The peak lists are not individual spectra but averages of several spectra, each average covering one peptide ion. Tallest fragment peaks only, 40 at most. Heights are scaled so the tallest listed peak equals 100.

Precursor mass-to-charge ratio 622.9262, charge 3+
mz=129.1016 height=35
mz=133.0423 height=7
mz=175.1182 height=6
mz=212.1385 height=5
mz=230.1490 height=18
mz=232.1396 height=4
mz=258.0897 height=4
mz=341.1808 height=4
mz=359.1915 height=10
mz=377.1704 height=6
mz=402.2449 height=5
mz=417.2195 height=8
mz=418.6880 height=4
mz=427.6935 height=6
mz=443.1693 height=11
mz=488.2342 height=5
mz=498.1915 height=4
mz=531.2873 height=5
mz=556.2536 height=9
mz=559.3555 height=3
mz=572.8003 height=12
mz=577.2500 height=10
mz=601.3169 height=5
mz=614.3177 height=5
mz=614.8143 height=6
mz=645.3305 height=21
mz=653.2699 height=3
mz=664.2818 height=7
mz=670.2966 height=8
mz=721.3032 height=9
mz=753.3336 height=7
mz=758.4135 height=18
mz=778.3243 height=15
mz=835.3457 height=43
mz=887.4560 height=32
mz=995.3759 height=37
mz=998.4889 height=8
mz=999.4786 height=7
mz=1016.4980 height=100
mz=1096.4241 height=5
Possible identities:
#1 PC(+57.02)GQLNTTC(+57.02)GGGSC(+57.02)GQGR (0.99)
PTMs: carbamidomethylation on C2, carbamidomethylation on C9 and carbamidomethylation on C14
Molecular formula: C69H115N27O28S3
Theoretical neutral mass: 1865.7567 Da
Matched intensity: 38%
Backbone bonds with an ion: 14 of 17
Protein: Keratin, type II cuticular Hb3 (KRT83, P78385)
Residues: 475-492
Organism: Homo sapiens
Residues whose order the peaks leave open: P1-C2, G3-Q4, G15-Q16
Matched peaks: 835.3457 -> y9; 995.3759 -> y10; 778.3243 -> y8; 443.1693 -> b4; 577.2500 -> y5; 721.3032 -> y7; 556.2536 -> b5; 670.2966 -> b6; 417.2195 -> y4; 133.0423 -> imm(C(cam)); 664.2818 -> y6; 753.3336 -> b7-H2O; 175.1182 -> y1; 1096.4241 -> y11; 232.1396 -> y2; 498.1915 -> y10++; 258.0897 -> b2; 653.2699 -> b6-NH3

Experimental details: The sample derives from Homo sapiens. Peptides were fragmented with HCD.